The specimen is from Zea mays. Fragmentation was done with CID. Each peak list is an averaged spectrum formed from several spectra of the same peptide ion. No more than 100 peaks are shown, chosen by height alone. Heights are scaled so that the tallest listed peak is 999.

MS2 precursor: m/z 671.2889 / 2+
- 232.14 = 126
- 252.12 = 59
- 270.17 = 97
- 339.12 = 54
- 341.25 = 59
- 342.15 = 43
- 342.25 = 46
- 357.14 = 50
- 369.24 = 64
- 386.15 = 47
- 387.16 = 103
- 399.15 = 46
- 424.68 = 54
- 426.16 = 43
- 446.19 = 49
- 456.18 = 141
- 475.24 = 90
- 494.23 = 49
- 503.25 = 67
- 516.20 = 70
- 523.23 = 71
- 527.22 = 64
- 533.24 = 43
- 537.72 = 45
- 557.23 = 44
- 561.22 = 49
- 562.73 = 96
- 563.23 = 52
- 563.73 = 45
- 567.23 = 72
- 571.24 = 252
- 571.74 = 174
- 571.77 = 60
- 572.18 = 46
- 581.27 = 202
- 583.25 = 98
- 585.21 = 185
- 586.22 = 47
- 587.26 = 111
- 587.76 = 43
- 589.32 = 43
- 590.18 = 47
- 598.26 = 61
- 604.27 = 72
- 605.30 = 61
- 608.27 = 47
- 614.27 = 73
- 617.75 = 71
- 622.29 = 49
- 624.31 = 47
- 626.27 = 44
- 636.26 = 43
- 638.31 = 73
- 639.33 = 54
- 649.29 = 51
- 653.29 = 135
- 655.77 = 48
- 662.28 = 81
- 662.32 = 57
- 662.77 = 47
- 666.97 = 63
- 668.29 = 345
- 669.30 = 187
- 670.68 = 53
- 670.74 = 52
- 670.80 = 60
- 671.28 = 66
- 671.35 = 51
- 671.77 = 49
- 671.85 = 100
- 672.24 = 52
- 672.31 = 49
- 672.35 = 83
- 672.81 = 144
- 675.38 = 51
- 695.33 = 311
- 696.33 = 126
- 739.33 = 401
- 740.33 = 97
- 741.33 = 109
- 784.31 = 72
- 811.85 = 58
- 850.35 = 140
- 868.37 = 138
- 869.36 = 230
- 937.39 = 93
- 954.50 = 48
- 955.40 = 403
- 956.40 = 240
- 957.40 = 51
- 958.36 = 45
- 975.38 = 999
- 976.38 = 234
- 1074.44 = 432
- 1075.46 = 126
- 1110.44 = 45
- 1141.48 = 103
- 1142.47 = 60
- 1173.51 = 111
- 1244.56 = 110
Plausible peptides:
- AEWSEASSFN[+0.9840]GR (confidence 99%)
Molecular formula: C57H80N16O22; Monoisotopic mass: 1340.5633 Da
Ions assigned:
y2 +GR	232.14
y4 +FN[+0.9840]	494.23
y5 +S	581.27
y6 +S	668.29
y7 +A	739.33
y8 +E	868.37
y9 +S	955.40
y10 +W	1141.48
y10++	571.24
b3 +AEW	387.16
b10	1110.44
y8-H2O	850.35
y9-H2O	937.39
y10-NH3++	562.73
b4-H2O	456.18
b5-H2O	585.21
p-H2O++	662.28
p-NH3++	662.77
p++	671.28
y10-NH3++ 13C	563.23
y10-NH3++ 13C2	563.73
y10++ 13C	571.74
b5-H2O 13C	586.22
y6 13C	669.30
p++ 13C	671.77
y7 13C	740.33
y9 13C	956.40
y9 13C2	957.40
y10 13C	1142.47